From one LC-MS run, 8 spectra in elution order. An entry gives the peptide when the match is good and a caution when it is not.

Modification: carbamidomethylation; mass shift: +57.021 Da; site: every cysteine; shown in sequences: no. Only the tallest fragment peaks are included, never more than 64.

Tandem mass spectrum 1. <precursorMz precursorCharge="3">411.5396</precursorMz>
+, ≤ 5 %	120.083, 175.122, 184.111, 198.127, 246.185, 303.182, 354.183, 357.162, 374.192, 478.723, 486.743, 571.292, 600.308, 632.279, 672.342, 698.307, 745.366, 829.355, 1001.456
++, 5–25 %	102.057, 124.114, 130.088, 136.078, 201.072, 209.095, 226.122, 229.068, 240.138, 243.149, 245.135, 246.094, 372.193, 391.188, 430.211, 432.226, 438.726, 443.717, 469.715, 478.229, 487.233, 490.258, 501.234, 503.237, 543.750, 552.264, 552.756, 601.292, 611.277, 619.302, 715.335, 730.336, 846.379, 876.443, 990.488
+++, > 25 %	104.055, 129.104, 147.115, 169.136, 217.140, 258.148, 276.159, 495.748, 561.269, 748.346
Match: no confident match

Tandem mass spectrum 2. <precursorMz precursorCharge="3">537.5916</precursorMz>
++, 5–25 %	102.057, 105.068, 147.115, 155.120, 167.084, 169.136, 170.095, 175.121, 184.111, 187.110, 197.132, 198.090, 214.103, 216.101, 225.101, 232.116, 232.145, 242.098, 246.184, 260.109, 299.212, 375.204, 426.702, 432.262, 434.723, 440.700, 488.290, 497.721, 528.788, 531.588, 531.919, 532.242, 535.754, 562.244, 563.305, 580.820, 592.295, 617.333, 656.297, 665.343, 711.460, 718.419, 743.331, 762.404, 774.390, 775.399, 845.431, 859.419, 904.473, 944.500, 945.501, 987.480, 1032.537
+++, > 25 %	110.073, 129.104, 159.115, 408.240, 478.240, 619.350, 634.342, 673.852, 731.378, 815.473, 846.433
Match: QSET(-h2o)LDSHNELAER
Probability correct: 55%
Other possibilities: QSE(-h2o)TLDSHNELAER - 30%
These differ only in where the modification sits.
Assignments (top candidate): 102.057 immonium E; 110.073 immonium H; 175.121 y1; 198.090 b2-H2O; 216.101 b2; 375.204 y3; 434.723 y7^2+; 440.700 b8^2+; 478.240 y8^2+; 488.290 y4; 497.721 b9^2+; 531.588 precursor-H2O^3+; 531.919 precursor-NH3^3+; 535.754 y9^2+; 562.244 b10^2+; 592.295 y10^2+; 617.333 y5; 656.297 b6; 731.378 y6; 743.331 b7

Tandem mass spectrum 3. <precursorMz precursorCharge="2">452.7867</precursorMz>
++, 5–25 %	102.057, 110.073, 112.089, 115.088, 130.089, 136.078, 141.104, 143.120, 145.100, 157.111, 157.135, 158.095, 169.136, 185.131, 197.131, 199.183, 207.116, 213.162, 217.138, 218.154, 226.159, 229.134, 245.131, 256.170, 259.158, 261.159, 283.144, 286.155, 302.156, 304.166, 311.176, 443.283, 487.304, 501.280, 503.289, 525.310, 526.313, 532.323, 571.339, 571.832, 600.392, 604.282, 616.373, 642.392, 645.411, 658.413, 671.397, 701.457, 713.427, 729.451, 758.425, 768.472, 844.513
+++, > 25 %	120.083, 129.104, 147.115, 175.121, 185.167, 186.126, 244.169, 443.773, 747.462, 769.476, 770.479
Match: RFIALGAR with an M+1 precursor
Probability correct: 99%
PTMs: none
Assignments: 112.089 immonium R-NH3; 120.083 immonium F; 157.111 y1-H2O; 158.095 y1-NH3; 175.121 y1; 229.134 y2-NH3; 286.155 y3-NH3; 443.283 precursor-H2O^2+; 443.773 precursor-NH3^2+; 487.304 y5; 600.392 y6; 658.413 b6; 701.457 a7; 729.451 b7; 747.462 y7

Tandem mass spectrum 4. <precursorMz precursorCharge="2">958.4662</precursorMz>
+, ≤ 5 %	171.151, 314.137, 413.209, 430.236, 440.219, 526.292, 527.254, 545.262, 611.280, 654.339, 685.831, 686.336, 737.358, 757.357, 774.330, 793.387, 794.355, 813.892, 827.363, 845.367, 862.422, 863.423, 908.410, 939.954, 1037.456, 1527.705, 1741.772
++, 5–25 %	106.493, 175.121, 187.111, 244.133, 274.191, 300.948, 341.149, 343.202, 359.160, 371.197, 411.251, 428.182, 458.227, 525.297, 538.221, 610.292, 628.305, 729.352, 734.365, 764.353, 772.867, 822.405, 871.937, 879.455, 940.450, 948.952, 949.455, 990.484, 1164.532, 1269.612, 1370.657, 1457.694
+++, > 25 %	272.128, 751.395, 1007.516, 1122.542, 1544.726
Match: GDVVSSTFDQQPENHVR with an M+1 precursor
Probability correct: 99%
PTMs: none
Assignments: 175.121 y1; 187.111 internal VS; 244.133 a3; 272.128 b3; 274.191 y2; 341.149 internal PEN; 343.202 a4; 371.197 b4; 411.251 y3; 430.236 a5; 440.219 b5-H2O; 458.227 b5; 525.297 y4; 527.254 b6-H2O; 545.262 b6; 628.305 b7-H2O; 654.339 y5; 685.831 y11^2+; 686.336 y11^2+ 13C; 729.352 y12^2+; 734.365 y6-NH3; 751.395 y6; 764.353 y13-NH3^2+; 772.867 y13^2+; 793.387 b8; 813.892 y14-NH3^2+; 822.405 y14^2+; 862.422 y7-NH3; 863.423 y15-NH3^2+; 871.937 y15^2+; 879.455 y7; 908.410 b9; 948.952 precursor-H2O^2+; 949.455 precursor-NH3^2+; 990.484 y8-NH3; 1007.516 y8; 1122.542 y9; 1164.532 b11; 1269.612 y10; 1370.657 y11; 1457.694 y12; 1527.705 y13-NH3; 1544.726 y13

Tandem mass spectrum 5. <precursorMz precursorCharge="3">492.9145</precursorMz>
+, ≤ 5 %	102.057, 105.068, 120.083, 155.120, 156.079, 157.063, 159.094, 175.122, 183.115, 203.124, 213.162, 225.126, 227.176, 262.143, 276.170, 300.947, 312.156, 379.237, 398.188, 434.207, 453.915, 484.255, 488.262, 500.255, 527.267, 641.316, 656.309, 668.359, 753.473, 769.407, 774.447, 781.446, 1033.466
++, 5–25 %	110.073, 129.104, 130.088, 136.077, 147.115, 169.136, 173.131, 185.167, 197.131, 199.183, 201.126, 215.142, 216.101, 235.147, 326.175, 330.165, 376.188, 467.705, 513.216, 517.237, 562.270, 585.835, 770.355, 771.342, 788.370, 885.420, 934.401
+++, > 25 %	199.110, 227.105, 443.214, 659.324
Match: ELSIVYDENHEK with an M+1 precursor
Probability correct: 99%
PTMs: none
Assignments: 102.057 a1; 110.073 immonium H; 129.104 y1-H2O; 130.088 y1-NH3; 136.077 immonium Y; 147.115 y1; 215.142 a2; 225.126 b2-H2O; 312.156 b3-H2O; 330.165 b3; 467.705 y7^2+; 517.237 y8^2+; 527.267 y4; 656.309 y5; 771.342 y6; 934.401 y7; 1033.466 y8

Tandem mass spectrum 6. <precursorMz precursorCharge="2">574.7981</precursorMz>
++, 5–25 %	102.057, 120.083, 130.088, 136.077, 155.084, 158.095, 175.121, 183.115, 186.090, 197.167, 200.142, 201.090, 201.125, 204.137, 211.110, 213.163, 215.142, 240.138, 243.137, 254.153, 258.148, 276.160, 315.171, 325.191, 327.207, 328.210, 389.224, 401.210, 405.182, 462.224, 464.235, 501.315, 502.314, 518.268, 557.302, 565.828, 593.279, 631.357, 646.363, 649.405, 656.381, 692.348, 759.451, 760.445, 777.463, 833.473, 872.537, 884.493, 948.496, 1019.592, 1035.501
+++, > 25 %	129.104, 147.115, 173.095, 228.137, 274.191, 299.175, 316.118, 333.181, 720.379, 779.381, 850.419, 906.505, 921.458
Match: LNAASVESAMR
Probability correct: 99%
PTMs: none
Mass error: +14.0 ppm
Assignments: 102.057 immonium E; 158.095 y1-NH3; 175.121 y1; 200.142 a2; 211.110 b2-NH3; 228.137 b2; 240.138 internal ASV-H2O; 258.148 internal ASV; 299.175 b3; 464.235 y4; 593.279 y5; 692.348 y6; 779.381 y7; 850.419 y8; 921.458 y9; 1035.501 y10

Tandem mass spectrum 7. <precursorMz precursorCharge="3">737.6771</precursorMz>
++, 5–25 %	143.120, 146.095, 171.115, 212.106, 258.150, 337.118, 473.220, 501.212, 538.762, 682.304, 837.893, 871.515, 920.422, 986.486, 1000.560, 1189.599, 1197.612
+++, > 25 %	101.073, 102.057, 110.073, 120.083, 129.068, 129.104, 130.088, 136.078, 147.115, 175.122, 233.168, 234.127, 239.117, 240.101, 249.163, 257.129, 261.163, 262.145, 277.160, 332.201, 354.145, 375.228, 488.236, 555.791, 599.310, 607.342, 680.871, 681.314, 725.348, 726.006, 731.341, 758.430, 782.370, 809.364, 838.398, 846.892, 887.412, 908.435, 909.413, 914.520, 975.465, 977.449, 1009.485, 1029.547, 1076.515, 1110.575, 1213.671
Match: QQNFENMELTHNYGEIDK with an M+1 precursor
Probability correct: 99%
PTMs: none
Assignments: 101.073 a1; 102.057 immonium E; 110.073 immonium H; 120.083 immonium F; 129.104 y1-H2O; 130.088 y1-NH3; 136.078 immonium Y; 147.115 y1; 239.117 b2-H2O; 240.101 b2-NH3; 257.129 b2; 262.145 y2; 354.145 b3-NH3; 375.228 y3; 488.236 y8^2+; 501.212 b4-NH3; 538.762 y9^2+; 725.348 y12^2+; 731.341 precursor-H2O^3+; 782.370 y13^2+; 837.893 y14-H2O^2+; 838.398 y7; 846.892 y14^2+; 920.422 y15^2+; 975.465 y8; 977.449 y16^2+; 1076.515 y9; 1189.599 y10

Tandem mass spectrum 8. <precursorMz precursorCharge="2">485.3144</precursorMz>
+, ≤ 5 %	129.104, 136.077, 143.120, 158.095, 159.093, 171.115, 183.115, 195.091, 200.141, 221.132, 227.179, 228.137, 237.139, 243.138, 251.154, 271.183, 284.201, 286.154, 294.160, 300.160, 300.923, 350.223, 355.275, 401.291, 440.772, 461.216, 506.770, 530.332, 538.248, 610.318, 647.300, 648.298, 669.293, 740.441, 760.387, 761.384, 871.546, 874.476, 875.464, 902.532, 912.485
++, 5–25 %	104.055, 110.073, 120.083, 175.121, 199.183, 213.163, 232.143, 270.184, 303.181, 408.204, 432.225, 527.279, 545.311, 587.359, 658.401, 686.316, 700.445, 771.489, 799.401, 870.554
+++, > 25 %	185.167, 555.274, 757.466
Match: VIGLGELLR
Probability correct: 99%
PTMs: none
Mass error: +12.8 ppm
Assignments: 143.120 internal IG-CO; 158.095 y1-NH3; 171.115 internal IG; 175.121 y1; 185.167 a2; 199.183 internal LL-CO; 213.163 b2; 227.179 internal LL; 228.137 internal GLG; 243.138 internal EL; 270.184 b3; 271.183 y2-NH3; 284.201 internal IGL; 300.160 internal LGE; 401.291 y3; 530.332 y4; 587.359 y5; 700.445 y6; 740.441 y7-NH3; 757.466 y7; 870.554 y8

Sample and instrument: Recorded for this sample: material: bacterial cells; medium: meat simulation medium; time: exponential growth phase. Digestion enzyme: trypsin. These are HCD spectra acquired on Q Exactive HF-X.